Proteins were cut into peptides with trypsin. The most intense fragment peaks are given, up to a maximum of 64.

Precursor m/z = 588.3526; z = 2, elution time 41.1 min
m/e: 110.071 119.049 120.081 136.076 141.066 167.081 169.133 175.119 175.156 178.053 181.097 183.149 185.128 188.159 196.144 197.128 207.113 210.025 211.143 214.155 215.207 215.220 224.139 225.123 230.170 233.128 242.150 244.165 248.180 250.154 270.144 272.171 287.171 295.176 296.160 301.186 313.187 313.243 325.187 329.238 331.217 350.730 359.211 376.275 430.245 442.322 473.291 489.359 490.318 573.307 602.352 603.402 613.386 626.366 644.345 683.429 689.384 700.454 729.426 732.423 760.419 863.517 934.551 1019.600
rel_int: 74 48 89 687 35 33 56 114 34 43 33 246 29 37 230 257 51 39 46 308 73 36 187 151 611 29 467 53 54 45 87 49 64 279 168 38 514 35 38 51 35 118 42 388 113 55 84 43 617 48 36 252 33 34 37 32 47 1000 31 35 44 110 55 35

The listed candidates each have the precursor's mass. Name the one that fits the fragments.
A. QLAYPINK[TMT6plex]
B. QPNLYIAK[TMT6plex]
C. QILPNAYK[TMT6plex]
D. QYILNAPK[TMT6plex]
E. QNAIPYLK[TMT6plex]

Answer: A (QLAYPINK[TMT6plex]).

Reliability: very strong
Matched peaks: 376.275 (y1) | 490.318 (y2) | 603.402 (y3) | 700.454 (y4) | 350.730 (y4^2) | 863.517 (y5) | 934.551 (y6) | 242.150 (b2) | 313.187 (b3) | 573.307 (b5) | 473.291 (y2-NH3) | 683.429 (y4-NH3) | 224.139 (b2-H2O) | 225.123 (b2-NH3) | 295.176 (b3-H2O) | 296.160 (b3-NH3) | 214.155 (a2) | 183.149 (int. PI-CO) | 185.128 (int. LA) | 211.143 (int. PI) | 325.187 (int. PIN) | 136.076 (Imm-Y) | 230.170 (intact tag)